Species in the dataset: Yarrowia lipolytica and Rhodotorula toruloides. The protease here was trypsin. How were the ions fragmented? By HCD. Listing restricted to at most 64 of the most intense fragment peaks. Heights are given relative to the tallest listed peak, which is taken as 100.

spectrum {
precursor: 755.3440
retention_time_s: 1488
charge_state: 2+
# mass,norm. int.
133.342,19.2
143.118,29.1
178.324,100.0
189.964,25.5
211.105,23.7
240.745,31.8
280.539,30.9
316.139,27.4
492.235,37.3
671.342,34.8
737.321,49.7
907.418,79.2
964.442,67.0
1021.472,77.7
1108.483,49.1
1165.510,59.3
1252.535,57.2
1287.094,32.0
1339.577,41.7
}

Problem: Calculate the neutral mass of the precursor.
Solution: Subtract 1.00728 from the m/z and multiply the result by 2: 1508.673 Da.

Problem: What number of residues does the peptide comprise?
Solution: 17 residues.

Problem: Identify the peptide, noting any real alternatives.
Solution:
1. VASSGSGGPGGGFESEK - near certain

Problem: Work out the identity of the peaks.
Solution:
- 492.235: y4
- 907.418: y9
- 964.442: y10
- 1021.472: y11
- 1108.483: y12
- 1165.510: y13
- 1252.535: y14
- 1339.577: y15
- 143.118: a2

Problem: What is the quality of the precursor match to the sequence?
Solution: Since the calculated m/z is 755.3444, the error works out to -0.6 ppm.

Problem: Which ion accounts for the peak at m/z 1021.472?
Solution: The ion y11 accounts for m/z 1021.472: the last 11 residues (GGPGGGFESEK), charge 1+.

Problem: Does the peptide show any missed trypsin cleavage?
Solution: Count: 0.

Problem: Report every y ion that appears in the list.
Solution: y4, y9, y10, y11, y12, y13, y14 and y15.